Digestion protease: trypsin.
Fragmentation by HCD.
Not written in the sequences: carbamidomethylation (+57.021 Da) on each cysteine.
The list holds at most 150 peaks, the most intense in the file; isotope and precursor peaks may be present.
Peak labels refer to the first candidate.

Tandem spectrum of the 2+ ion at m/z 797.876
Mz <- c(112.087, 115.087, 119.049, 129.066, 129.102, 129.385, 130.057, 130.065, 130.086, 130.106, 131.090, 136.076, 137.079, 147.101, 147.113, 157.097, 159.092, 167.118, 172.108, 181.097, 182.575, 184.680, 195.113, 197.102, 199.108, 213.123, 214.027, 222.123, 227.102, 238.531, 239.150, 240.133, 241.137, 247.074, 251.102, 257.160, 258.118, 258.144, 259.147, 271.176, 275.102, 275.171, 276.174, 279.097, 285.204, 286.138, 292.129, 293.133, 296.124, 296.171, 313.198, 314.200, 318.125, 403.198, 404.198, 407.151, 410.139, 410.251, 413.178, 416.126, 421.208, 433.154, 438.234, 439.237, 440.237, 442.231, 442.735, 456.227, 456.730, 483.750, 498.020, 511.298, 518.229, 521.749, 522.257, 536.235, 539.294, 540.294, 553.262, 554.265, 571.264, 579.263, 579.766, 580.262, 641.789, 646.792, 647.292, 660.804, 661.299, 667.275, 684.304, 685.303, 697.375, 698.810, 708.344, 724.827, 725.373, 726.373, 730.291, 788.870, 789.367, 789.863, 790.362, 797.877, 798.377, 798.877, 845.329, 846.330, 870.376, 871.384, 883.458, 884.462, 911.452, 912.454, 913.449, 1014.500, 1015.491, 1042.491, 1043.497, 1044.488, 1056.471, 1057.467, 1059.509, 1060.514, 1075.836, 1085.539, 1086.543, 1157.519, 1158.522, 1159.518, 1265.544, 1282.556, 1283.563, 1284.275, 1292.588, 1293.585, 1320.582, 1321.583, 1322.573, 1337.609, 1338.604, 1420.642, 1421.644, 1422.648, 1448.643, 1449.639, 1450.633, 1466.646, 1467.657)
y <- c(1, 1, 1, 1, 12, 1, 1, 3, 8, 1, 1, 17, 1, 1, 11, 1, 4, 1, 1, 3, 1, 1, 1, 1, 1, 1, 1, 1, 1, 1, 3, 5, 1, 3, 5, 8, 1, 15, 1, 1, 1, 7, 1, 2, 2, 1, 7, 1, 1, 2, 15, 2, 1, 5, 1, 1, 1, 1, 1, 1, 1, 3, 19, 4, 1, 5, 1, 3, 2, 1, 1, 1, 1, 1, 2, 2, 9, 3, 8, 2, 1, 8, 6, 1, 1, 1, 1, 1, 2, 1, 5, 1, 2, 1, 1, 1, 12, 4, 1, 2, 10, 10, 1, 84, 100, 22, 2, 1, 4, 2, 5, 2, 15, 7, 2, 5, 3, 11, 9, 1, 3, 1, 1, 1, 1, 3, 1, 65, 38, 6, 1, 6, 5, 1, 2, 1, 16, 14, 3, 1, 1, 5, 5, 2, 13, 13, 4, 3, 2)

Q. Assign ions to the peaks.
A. y1 +K 147.113; y2 +Q 275.171; y3 +Y 438.234; y4 +D 553.262; y5 +M 684.304; y6 +W 870.376; y9 +PEW 1282.556; b2 +VG 157.097; b3 +R 313.198; b4 +P 410.251; b5 +E 539.294; b6 +W 725.373; b7 +W 911.452; b7(2+) 456.227; b8 +M 1042.491; b8(2+) 521.749; b9 +D 1157.519; b9(2+) 579.263; b10 +Y 1320.582; b11 +Q 1448.643; b11(2+) 724.827; y1-NH3 130.086; y2-H2O 257.160; y2-NH3 258.144; y3-NH3 421.208; y4-NH3 536.235; y5-NH3 667.275; y10-H2O 1420.642; b3-NH3 296.171; b6-NH3 708.344; a2 129.102; a3 285.204; a5 511.298; a6 697.375; a7 883.458; a8 1014.500; a10 1292.588; prec-H2O(2+) 788.870; prec-NH3(2+) 789.367; prec(2+) 797.877; internal-PE-CO 199.108; internal-PE 227.102; internal-MD 247.074; internal-DY-CO 251.102; internal-DY 279.097; internal-YQ 292.129; internal-WM 318.125; internal-MDY 410.139; internal-WMD 433.154; internal-PEWWMD 845.329; imm R-NH3 112.087; imm Y 136.076; imm W 159.092; y1-NH3 M+1 131.090; imm Y M+1 137.079; y2-NH3 M+1 259.147; y2 M+1 276.174; internal-YQ M+1 293.133; b3 M+1 314.200; y3 M+1 439.237; y3 M+2 440.237; b7(2+) M+1 456.730; b5 M+1 540.294; y4 M+1 554.265; b9(2+) M+1 579.766; b9(2+) M+2 580.262; y5 M+1 685.303; b6 M+1 726.373; prec-NH3(2+) M+1 789.863; prec-NH3(2+) M+2 790.362; prec(2+) M+1 798.377; prec(2+) M+2 798.877; internal-PEWWMD M+1 846.330; y6 M+1 871.384; a7 M+1 884.462; b7 M+1 912.454; b7 M+2 913.449; b8 M+1 1043.497; b9 M+1 1158.522; b9 M+2 1159.518; y9 M+1 1283.563; a10 M+1 1293.585; b10 M+1 1321.583; y10-H2O M+1 1421.644; y10-H2O M+2 1422.648; b11 M+1 1449.639; b11 M+2 1450.633

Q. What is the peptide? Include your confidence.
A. VGRPEWWMDYQK, firm

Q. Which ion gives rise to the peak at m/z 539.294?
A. m/z 539.294 is b5: the first 5 residues (VGRPE), charge 1+.

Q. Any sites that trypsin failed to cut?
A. Count: 0.